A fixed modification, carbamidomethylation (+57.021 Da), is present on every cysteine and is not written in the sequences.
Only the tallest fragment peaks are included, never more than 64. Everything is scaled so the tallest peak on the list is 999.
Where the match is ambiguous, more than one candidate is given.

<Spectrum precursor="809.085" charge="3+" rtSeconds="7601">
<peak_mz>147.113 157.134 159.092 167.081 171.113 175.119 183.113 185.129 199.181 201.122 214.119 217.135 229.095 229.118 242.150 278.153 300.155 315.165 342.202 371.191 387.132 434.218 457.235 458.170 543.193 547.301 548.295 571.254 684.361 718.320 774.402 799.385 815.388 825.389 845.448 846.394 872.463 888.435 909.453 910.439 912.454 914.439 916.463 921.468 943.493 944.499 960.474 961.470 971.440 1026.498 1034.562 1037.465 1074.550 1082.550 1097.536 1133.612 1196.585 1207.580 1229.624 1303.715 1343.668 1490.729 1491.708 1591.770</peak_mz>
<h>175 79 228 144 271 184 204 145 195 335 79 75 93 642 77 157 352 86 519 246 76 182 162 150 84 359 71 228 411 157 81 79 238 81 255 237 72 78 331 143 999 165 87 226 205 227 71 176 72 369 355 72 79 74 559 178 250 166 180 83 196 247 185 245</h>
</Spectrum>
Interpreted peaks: 157.134: internal-LA-CO | 171.113: internal-VA | 175.119: y1 | 185.129: internal-LA | 201.122: a2 | 214.119: internal-AAA | 229.118: b2 | 242.150: internal-LQ | 300.155: internal-DLA | 342.202: b3 | 371.191: internal-DLAA | 434.218: y3 | 547.301: y4 | 684.361: y5 | 815.388: y6 | 912.454: y7 | 1026.498: y8 | 1082.550: b11 | 1097.536: y9 | 1196.585: y10 | 1229.624: b12 | 1343.668: y11 | 1490.729: y12 | 1591.770: y13
Best match: LDLAAAAAHTFFVANPMHLQMR
Match confidence: 0.99
Other contenders: none found
Modifications: none | Formula: C109H169N31O28S2 | Theoretical neutral mass: 2424.2195 Da | Bonds covered: 14 of 21 | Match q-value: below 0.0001 | From protein: Prolyl 3-hydroxylase 3 (P3H3, Q8IVL6) | Residues: 170-191 | Protein's organism: Homo sapiens | Order not fixed by the main ion series: L1-D2, A4-H9, Q20-M21

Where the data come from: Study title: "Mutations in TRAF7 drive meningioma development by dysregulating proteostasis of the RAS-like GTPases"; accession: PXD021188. The sample was taken from Homo sapiens. Sample conditions: material: primary meningeal cells; extract: tryptic digest, total proteome. The peptides come from proteins digested with trypsin. Instrument: Q Exactive HF.